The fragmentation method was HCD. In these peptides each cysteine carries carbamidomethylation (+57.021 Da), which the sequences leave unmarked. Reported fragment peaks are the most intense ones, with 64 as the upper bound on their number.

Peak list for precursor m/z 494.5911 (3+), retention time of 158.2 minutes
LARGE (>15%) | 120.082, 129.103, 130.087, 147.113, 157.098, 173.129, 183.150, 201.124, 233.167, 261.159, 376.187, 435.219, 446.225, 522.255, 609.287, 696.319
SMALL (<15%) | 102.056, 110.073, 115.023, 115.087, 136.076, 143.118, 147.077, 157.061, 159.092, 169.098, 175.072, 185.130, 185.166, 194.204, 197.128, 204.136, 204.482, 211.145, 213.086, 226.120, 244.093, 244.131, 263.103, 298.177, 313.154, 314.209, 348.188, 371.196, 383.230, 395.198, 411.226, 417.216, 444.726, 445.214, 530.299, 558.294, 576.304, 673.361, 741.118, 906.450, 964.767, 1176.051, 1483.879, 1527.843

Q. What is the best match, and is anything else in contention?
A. SLLFDPLSSSSSNK (firm)

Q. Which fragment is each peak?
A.
m/z 147.113: y1
m/z 261.159: y2
m/z 348.188: y3
m/z 435.219: y4
m/z 522.255: y5
m/z 609.287: y6
m/z 696.319: y7
m/z 906.450: y9
m/z 201.124: b2
m/z 314.209: b3
m/z 576.304: b5
m/z 673.361: b6
m/z 129.103: y1-H2O
m/z 130.087: y1-NH3
m/z 244.131: y2-NH3
m/z 417.216: y4-H2O
m/z 444.726: y9-H2O++
m/z 445.214: y9-NH3++
m/z 558.294: b5-H2O
m/z 173.129: a2
m/z 147.077: internal SS-CO
m/z 157.061: internal SS-H2O
m/z 175.072: internal SS
m/z 183.150: internal PL-CO
m/z 211.145: internal PL
m/z 213.086: internal DP
m/z 263.103: internal FD
m/z 298.177: internal PLS
m/z 376.187: internal LFD
m/z 120.082: immonium F

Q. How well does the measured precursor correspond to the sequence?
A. Expected m/z 494.5876; deviation +7.1 ppm.